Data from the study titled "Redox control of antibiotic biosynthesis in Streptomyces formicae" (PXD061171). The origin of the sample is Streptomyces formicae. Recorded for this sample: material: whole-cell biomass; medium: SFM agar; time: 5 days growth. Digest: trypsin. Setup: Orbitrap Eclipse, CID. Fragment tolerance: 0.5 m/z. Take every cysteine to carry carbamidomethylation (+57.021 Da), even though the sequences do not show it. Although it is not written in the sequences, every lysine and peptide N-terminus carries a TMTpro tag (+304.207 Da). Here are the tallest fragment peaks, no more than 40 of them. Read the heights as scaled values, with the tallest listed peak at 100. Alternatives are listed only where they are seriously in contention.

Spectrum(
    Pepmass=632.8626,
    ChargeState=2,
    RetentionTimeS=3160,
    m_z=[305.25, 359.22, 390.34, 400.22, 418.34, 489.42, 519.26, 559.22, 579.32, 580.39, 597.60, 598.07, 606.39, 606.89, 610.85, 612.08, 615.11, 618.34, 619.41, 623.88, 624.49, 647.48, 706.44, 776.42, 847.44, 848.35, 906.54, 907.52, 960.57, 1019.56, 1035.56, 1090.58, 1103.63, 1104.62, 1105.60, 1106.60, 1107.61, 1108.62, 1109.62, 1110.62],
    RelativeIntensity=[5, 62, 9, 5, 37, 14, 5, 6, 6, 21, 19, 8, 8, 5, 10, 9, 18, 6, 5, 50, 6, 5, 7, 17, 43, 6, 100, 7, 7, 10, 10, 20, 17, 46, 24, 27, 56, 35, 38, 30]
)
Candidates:
  LAGTSGDLAR (0.99)
Elemental formula: C47[13C]7H94N14[15N]2O18
Calculated monoisotopic mass: 1263.7108 Da
Share of listed intensity explained: 48%
Bonds covered: 6 of 9
From protein: NADPH:quinone oxidoreductase 2 (KY5_4741c, A0A291QDH8)
Protein's organism: Streptomyces formicae
Precursor neutral mass: 1263.711 Da
What each peak is: 359.22 = y3, 390.34 = a1, 418.34 = b1, 489.42 = b2, 618.34 = y6, 623.88 = precursor-H2O^2, 647.48 = b4, 706.44 = a5, 776.42 = y8, 847.44 = y9, 848.35 = y9 isotope, 906.54 = b7, 907.52 = b7 isotope, 1019.56 = b8, 1090.58 = b9